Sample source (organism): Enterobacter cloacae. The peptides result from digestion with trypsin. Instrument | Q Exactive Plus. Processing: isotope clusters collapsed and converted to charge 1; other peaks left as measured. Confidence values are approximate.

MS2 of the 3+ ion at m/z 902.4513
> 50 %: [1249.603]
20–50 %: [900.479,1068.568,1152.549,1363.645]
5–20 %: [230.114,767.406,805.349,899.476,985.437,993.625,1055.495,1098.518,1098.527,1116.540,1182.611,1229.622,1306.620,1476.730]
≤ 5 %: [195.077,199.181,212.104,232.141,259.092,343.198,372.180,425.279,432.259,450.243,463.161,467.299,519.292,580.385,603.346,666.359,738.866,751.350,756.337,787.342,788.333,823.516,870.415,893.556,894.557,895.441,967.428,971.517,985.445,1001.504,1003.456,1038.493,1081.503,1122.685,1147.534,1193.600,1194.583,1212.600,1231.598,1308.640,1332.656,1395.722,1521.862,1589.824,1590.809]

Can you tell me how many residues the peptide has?
The peptide has 25 residues.

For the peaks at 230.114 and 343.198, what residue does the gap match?
The gap equals 113.084 and corresponds to leucine or isoleucine (L/I), which has a residue mass of 113.084.

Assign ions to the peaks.
232.14 → y(2)
432.26 → y(4)
519.29 → y(5)
666.36 → y(6)
767.41 → y(7)
1055.50 → y(9)
1152.55 → y(10)
1249.60 → y(11)
1306.62 → y(12)
1363.65 → y(13)
1476.73 → y(14)
738.87 → y(14)^2
1589.82 → y(15)
230.11 → b(2)
343.20 → b(3)
805.35 → b(7)
1003.46 → b(9)
1116.54 → b(10)
1229.62 → b(11)
1231.60 → y(11)-H2O
212.10 → b(2)-H2O
787.34 → b(7)-H2O
788.33 → b(7)-NH3
985.44 → b(9)-H2O
1098.53 → b(10)-H2O
1212.60 → b(11)-NH3
425.28 → PTII internal
463.16 → SC(+57.02)NT internal

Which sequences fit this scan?
1. TQISC(+57.02)NTPTIIIGGPPC(+57.02)QTFSSIGR (confidence 0.99)

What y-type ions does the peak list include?
y2, y4, y5, y6, y7, y9, y10, y11, y12, y13, y14 and y15.